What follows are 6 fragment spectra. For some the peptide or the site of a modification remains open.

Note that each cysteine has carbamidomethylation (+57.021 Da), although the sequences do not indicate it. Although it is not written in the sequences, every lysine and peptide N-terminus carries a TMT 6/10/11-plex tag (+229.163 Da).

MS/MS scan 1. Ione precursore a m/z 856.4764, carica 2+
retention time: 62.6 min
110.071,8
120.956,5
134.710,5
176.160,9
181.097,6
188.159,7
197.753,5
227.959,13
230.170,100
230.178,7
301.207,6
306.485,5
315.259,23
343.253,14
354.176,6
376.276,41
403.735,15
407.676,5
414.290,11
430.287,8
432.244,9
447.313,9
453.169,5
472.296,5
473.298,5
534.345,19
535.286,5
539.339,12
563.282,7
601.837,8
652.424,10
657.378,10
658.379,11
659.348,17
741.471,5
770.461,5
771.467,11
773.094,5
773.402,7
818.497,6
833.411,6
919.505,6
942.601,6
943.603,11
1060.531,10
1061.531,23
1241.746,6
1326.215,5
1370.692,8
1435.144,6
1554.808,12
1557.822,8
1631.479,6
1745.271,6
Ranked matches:
1) ISQGGCIDIYK - 75%
2) none of these - 25%
Fragment annotation:
110.071,8 [?]
120.956,5 [?]
134.710,5 [?]
176.160,9 [?]
181.097,6 [?]
188.159,7 [?]
197.753,5 [?]
227.959,13 [?]
230.170,100 [tag ion]
230.178,7 [?]
301.207,6 [?]
306.485,5 [?]
315.259,23 [a1]
343.253,14 [b1]
354.176,6 [?]
376.276,41 [y1]
403.735,15 [?]
407.676,5 [?]
414.290,11 [?]
430.287,8 [b2]
432.244,9 [?]
447.313,9 [?]
453.169,5 [?]
472.296,5 [?]
473.298,5 [?]
534.345,19 [?]
535.286,5 [?]
539.339,12 [y2]
563.282,7 [?]
601.837,8 [?]
652.424,10 [y3]
657.378,10 [?]
658.379,11 [?]
659.348,17 [?]
741.471,5 [?]
770.461,5 [?]
771.467,11 [?]
773.094,5 [?]
773.402,7 [?]
818.497,6 [?]
833.411,6 [?]
919.505,6 [?]
942.601,6 [?]
943.603,11 [?]
1060.531,10 [b8]
1061.531,23 [?]
1241.746,6 [?]
1326.215,5 [?]
1370.692,8 [?]
1435.144,6 [?]
1554.808,12 [?]
1557.822,8 [?]
1631.479,6 [?]
1745.271,6 [?]

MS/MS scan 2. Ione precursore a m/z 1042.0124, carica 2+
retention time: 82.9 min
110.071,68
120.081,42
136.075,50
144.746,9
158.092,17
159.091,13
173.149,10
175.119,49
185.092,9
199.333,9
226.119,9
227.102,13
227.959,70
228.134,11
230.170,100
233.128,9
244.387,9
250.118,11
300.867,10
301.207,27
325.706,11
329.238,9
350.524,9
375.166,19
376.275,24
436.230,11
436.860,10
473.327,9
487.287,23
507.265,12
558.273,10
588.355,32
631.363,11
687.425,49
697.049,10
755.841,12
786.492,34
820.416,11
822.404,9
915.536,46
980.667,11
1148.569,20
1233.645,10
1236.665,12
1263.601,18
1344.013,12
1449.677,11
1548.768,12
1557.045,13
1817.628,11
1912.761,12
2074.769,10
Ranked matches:
1) AWFADDGNLSTVICER - 85%
2) none of these - 15%
Error: +2.8 ppm; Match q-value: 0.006; Species: Drosophila melanogaster
Fragment annotation:
110.071,68 [?]
120.081,42 [imm F]
136.075,50 [?]
144.746,9 [?]
158.092,17 [y1-NH3]
159.091,13 [imm W]
173.149,10 [?]
175.119,49 [y1]
185.092,9 [?]
199.333,9 [?]
226.119,9 [?]
227.102,13 [?]
227.959,70 [?]
228.134,11 [?]
230.170,100 [tag ion]
233.128,9 [?]
244.387,9 [?]
250.118,11 [?]
300.867,10 [?]
301.207,27 [b1]
325.706,11 [?]
329.238,9 [?]
350.524,9 [?]
375.166,19 [?]
376.275,24 [?]
436.230,11 [?]
436.860,10 [?]
473.327,9 [?]
487.287,23 [b2]
507.265,12 [?]
558.273,10 [?]
588.355,32 [?]
631.363,11 [?]
687.425,49 [?]
697.049,10 [?]
755.841,12 [?]
786.492,34 [?]
820.416,11 [b5]
822.404,9 [?]
915.536,46 [?]
980.667,11 [?]
1148.569,20 [y10]
1233.645,10 [?]
1236.665,12 [?]
1263.601,18 [y11]
1344.013,12 [?]
1449.677,11 [?]
1548.768,12 [?]
1557.045,13 [?]
1817.628,11 [?]
1912.761,12 [?]
2074.769,10 [?]

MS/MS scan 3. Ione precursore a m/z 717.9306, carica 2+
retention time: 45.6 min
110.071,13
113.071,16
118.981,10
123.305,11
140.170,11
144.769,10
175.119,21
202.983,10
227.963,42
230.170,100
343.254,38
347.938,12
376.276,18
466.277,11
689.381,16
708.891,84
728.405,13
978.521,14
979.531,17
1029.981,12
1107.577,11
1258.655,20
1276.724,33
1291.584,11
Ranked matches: not identified

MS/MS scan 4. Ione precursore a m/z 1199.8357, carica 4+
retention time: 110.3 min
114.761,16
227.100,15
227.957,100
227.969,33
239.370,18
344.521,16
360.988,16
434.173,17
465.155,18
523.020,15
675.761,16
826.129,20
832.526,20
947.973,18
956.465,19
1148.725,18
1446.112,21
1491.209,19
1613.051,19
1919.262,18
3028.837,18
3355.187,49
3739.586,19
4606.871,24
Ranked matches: unassigned

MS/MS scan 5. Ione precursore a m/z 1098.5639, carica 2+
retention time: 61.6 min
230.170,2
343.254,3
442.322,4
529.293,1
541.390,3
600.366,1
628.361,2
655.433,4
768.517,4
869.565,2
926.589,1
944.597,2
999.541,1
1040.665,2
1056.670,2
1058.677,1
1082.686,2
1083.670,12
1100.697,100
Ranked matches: none found

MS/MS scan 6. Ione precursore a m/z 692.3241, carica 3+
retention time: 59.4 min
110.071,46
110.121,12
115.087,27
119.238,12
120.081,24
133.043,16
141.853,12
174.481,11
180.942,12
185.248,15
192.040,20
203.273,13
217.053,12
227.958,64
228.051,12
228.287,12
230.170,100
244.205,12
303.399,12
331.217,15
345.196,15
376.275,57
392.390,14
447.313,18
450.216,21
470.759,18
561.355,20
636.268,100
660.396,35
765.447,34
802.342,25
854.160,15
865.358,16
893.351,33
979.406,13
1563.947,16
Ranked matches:
1) CMDPCVGTCGFNAK - 90%
Error: -0.3 ppm; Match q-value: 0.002; Species: Drosophila melanogaster
Fragment annotation:
110.071,46 [?]
110.121,12 [?]
115.087,27 [?]
119.238,12 [?]
120.081,24 [imm F]
133.043,16 [imm C(cam)]
141.853,12 [?]
174.481,11 [?]
180.942,12 [?]
185.248,15 [?]
192.040,20 [?]
203.273,13 [?]
217.053,12 [?]
227.958,64 [?]
228.051,12 [?]
228.287,12 [?]
230.170,100 [tag ion]
244.205,12 [?]
303.399,12 [?]
331.217,15 [?]
345.196,15 [?]
376.275,57 [y1]
392.390,14 [?]
447.313,18 [y2]
450.216,21 [?]
470.759,18 [?]
561.355,20 [y3]
636.268,100 [b3]
660.396,35 [?]
765.447,34 [y5]
802.342,25 [?]
854.160,15 [?]
865.358,16 [a5]
893.351,33 [b5]
979.406,13 [?]
1563.947,16 [?]

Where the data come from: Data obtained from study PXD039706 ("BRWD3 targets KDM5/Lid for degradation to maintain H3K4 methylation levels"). The sample analysed here came from Drosophila melanogaster. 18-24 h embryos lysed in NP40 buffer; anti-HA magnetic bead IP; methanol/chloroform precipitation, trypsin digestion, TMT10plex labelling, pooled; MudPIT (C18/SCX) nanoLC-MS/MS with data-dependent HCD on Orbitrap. Recorded for this sample: material: embryos; time: 18-24 h after egg laying; extract: anti-HA immunoprecipitation; mixed conditions: BRWD3-HA IP and Oregon-R control IP, 3 replicates each. The protease here was trypsin. Instrument: Orbitrap Fusion; fragmentation: HCD.